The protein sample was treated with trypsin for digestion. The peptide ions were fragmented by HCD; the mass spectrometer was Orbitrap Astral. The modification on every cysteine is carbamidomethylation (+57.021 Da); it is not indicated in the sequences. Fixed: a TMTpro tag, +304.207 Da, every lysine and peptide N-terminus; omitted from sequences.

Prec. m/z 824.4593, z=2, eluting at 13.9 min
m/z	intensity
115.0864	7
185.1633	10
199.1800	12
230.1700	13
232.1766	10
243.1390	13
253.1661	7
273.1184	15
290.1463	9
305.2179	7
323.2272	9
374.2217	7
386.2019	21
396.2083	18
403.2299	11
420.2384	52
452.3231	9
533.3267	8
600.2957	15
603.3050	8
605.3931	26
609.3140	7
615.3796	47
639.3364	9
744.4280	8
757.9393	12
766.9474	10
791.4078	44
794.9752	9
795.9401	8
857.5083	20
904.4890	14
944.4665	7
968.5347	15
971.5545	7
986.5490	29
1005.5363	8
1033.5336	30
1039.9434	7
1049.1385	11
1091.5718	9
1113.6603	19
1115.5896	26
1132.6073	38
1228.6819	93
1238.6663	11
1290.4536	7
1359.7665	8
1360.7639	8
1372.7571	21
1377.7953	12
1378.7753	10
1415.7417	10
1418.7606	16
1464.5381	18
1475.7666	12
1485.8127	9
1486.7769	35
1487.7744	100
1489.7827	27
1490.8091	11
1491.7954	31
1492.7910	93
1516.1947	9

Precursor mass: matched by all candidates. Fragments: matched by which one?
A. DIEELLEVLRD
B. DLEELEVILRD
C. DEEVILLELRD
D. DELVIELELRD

It's B: DLEELEVILRD. Ion types: b and y; matched: 12 for A, 15 for B, 5 for C and 6 for D.

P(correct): 99%
Fragment annotation:
273.1184 → y2-NH3
290.1463 → y2
386.2019 → y3-NH3
403.2299 → y3
420.2384 → b1
533.3267 → b2
615.3796 → y5
744.4280 → y6
757.9393 → b10++
791.4078 → b4
857.5083 → y7
904.4890 → b5
968.5347 → y8-H2O
986.5490 → y8
1005.5363 → a6
1033.5336 → b6
1115.5896 → y9
1132.6073 → b7
1228.6819 → y10